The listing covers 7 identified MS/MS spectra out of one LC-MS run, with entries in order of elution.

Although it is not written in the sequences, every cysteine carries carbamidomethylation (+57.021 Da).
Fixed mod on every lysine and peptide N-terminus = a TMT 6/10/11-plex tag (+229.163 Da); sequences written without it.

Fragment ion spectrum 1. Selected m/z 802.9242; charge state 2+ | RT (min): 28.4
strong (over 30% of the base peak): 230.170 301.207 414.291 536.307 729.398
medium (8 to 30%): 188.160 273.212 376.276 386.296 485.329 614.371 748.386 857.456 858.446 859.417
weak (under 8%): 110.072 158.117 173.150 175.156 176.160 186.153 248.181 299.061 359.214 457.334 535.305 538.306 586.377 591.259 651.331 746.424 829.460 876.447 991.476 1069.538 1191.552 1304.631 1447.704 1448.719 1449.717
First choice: ALAEDQPDCK
Probability correct: 0.99
Calculated mass: 1603.8282 Da; Precursor error: +3.5 ppm; Organism: Mus musculus; Observed mass: 1603.834 Da; Order not shown by the fragments: none
Ions assigned:
ion	m/z
cleaved tag	230.17
y2	536.31
b1	301.21
b5	729.40
b2	414.29
y4	748.39
a1	273.21
b3	485.33
y1	376.28
y5-NH3	859.42
b4	614.37
b6	857.46
a2	386.30
b8	1069.54
y5	876.45
y6	991.48
a6	829.46
y8	1191.55
y3	651.33
a4	586.38
a3	457.33
y9	1304.63

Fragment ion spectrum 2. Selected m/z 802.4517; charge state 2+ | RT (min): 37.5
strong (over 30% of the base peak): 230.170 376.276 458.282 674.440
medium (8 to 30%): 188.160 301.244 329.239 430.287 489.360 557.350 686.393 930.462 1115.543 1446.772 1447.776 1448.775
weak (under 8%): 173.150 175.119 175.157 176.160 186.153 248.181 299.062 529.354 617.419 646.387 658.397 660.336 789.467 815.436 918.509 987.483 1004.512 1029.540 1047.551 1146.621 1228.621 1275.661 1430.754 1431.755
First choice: VEVEEDGQLK
Probability correct: 0.99
Calculated mass: 1602.8870 Da; Precursor error: +1.1 ppm; Observed mass: 1602.889 Da; Order not shown by the fragments: none
Ions assigned:
ion	m/z
cleaved tag	230.17
b2	458.28
y4	674.44
y1	376.28
b6	930.46
b1	329.24
a1	301.24
y2	489.36
b4	686.39
b3	557.35
a2	430.29
b8	1115.54
y5	789.47
b5	815.44
y6	918.51
y9	1275.66
a3	529.35
y7	1047.55
y8	1146.62
b9	1228.62
a4	658.40
y3	617.42
b7	987.48
y7-H2O	1029.54

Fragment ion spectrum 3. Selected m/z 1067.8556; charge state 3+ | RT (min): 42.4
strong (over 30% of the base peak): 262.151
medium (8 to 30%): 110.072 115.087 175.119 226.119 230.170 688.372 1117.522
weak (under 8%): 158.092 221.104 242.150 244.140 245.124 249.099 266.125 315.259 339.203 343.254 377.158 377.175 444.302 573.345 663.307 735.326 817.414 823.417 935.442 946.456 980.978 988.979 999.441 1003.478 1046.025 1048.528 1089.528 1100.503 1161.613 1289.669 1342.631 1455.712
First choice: LTEDEEGNPQLQQHQLITVTM[Oxidation]SSDSR
Probability correct: 0.99
Calculated mass: 3200.5458 Da; Precursor error: -0.3 ppm; Organism: Mus musculus; Observed mass: 3200.545 Da; Order not shown by the fragments: P9-Q10, Q12-Q15, T18-S23
Ions assigned:
ion	m/z
y2	262.15
b8	1117.52
b4	688.37
cleaved tag	230.17
internal PQ	226.12
Imm-H	110.07
y1	175.12
internal QH	266.13
y9-CH4SO	935.44
b7	1003.48
b1	343.25
b5	817.41
b6	946.46
b15 2+	988.98
y2-NH3	245.12
b3	573.35
a1	315.26
y10-CH4SO	1048.53
b10	1342.63
y1-NH3	158.09
y3	377.18
y7-CH4SO	735.33
internal PQL	339.20
a8	1089.53
y11-CH4SO	1161.61
y2-H2O	244.14
b8-NH3	1100.50
b2	444.30
b11	1455.71
internal QL	242.15
y9	999.44
y12-CH4SO	1289.67

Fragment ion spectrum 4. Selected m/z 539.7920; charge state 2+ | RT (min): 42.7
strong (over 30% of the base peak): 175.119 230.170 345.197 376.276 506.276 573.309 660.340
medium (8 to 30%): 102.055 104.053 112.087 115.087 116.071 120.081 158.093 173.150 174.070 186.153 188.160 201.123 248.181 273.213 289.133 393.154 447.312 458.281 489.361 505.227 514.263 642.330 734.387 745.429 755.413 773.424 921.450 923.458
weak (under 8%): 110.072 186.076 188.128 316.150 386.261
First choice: DIDSLMR
Probability correct: 0.98
Calculated mass: 1077.5691 Da; Precursor error: +0.3 ppm; Organism: Mus musculus; Observed mass: 1077.569 Da; Order not shown by the fragments: none
Ions assigned:
ion	m/z
y1	175.12
cleaved tag	230.17
y4	506.28
b3	573.31
b4	660.34
b1	345.20
y1-NH3	158.09
y6	734.39
b4-H2O	642.33
Imm-M	104.05
y2-NH3	289.13
b5	773.42
b2	458.28
a5	745.43
Imm-R-NH3	112.09
internal SL	201.12
b5-H2O	755.41
internal IDS	316.15

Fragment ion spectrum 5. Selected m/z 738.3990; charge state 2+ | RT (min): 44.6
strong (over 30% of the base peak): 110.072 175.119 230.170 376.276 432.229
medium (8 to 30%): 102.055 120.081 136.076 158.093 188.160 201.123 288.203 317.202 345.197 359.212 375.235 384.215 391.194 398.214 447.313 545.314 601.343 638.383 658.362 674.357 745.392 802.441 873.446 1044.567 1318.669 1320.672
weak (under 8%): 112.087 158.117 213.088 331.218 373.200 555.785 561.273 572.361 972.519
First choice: SDLEAQVESLR
Probability correct: 0.99
Calculated mass: 1474.7830 Da; Precursor error: +0.3 ppm; Observed mass: 1474.783 Da; Order not shown by the fragments: none
Ions assigned:
ion	m/z
cleaved tag	230.17
y1	175.12
b2	432.23
b4	674.36
y1-NH3	158.09
b6	873.45
b5	745.39
Imm-E	102.06
y9	1044.57
y2	288.20
y7	802.44
b1	317.20
y3	375.24
b3	545.31
b7	972.52
Imm-R-NH3	112.09

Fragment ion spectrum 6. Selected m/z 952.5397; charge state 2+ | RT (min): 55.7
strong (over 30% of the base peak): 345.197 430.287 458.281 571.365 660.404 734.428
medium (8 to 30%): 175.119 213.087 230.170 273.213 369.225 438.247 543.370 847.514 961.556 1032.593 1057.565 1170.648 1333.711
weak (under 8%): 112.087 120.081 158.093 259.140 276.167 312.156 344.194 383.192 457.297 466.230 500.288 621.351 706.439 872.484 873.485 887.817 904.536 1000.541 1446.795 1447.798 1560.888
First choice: DIIYIGGAPDVATLTR
Probability correct: 0.99
Calculated mass: 1903.0618 Da; Precursor error: +1.6 ppm; Organism: Mus musculus; Observed mass: 1903.065 Da; Order not shown by the fragments: P9-D10, V11-L14
Ions assigned:
ion	m/z
b1	345.20
b2	458.28
b3	571.37
y6	660.40
b4	734.43
a2	430.29
y1	175.12
cleaved tag	230.17
y11	1057.57
internal PD	213.09
a3	543.37
y13	1333.71
b5	847.51
y12	1170.65
b8	1032.59
b7	961.56
internal PDV	312.16
y8 M+1	873.49
y8	872.48
y14 M+1	1447.80
y10	1000.54
y2-NH3	259.14
y1-NH3	158.09
y14	1446.80
b6	904.54
internal APDV	383.19
Imm-R-NH3	112.09
y2	276.17

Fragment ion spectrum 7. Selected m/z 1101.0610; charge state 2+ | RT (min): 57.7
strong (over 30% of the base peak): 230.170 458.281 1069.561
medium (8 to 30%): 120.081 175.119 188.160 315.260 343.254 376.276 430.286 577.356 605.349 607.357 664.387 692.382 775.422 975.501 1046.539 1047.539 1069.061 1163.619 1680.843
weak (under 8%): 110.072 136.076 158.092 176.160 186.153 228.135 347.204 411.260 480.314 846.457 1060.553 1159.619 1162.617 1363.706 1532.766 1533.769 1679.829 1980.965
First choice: LDFSM[Oxidation]AEALNQEFLATR
Probability correct: 0.99
Calculated mass: 2200.1037 Da; Precursor error: +1.7 ppm; Organism: Mus musculus; Observed mass: 2200.107 Da; Order not shown by the fragments: M5-E7, A8-E12, F13-L14, A15-T16
Ions assigned:
ion	m/z
cleaved tag	230.17
b2	458.28
precursor-CH4SO 2+ M+1	1069.56
b1	343.25
Imm-F	120.08
a1	315.26
y1	175.12
precursor-CH4SO 2+	1069.06
b4	692.38
y5	607.36
a2	430.29
b3	605.35
b7-CH4SO	975.50
a3	577.36
a4	664.39
b5-CH4SO	775.42
b8-CH4SO M+1	1047.54
b8-CH4SO	1046.54
y15-CH4SO M+1	1680.84
y10 M+1	1163.62
y1-NH3	158.09
b6-CH4SO	846.46
y10	1162.62
y15-CH4SO	1679.83
y3	347.20
internal LN	228.14
b9-CH4SO	1159.62
y14-CH4SO M+1	1533.77
y14-CH4SO	1532.77

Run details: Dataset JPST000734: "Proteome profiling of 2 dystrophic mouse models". The sample was taken from Mus musculus. Muscle cryosections lysed in SDS, filter-aided digestion with trypsin, TMT10plex labelling, IPG-IEF pH 3.7-4.9 peptide fractionation; nanoLC C18 with DMSO/formic acid gradient, Q Exactive data-dependent top-5 HCD. Sample conditions: strain: C57BL/6 background; material: tibialis anterior muscle; health: mixed: healthy and Duchenne muscular dystrophy models; time: 80 weeks of age; multiplexed genotypes: wild type, mdx, mdx52 (3 mice each); fraction: IEF fraction 20. The digesting enzyme was trypsin. Spectra were acquired by HCD fragmentation; the instrument was Q Exactive.